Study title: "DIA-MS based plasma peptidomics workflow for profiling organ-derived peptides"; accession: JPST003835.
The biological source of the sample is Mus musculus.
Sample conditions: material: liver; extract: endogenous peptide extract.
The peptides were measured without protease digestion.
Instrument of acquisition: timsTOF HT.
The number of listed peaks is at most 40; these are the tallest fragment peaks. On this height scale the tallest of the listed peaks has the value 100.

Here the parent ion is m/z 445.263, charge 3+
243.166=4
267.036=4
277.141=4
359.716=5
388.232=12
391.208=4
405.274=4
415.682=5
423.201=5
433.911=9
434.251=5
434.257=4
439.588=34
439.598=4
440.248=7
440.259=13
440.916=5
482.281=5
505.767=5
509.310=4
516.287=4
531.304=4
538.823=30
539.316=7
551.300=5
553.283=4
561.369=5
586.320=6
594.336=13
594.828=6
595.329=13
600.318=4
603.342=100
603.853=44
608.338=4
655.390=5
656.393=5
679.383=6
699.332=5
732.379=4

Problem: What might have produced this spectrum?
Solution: KELRQKYNVR
Reliability: firm

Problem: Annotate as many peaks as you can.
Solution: 388.232 y3 | 439.588 precursor-NH3(3+) | 482.281 y7(2+) | 538.823 y8(2+) | 551.300 y4 | 594.336 y9-H2O(2+) | 594.828 y9-NH3(2+) | 603.342 y9(2+) | 655.390 b5 | 679.383 y5

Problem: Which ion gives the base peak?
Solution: The peak at m/z 603.342 is the ion y9(2+), which here means the last 9 residues (ELRQKYNVR), charge 2+.

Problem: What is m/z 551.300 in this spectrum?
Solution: The peak at m/z 551.300 comes from y4, that is, the last 4 residues (YNVR), charge 1+.

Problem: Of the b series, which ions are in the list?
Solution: b5.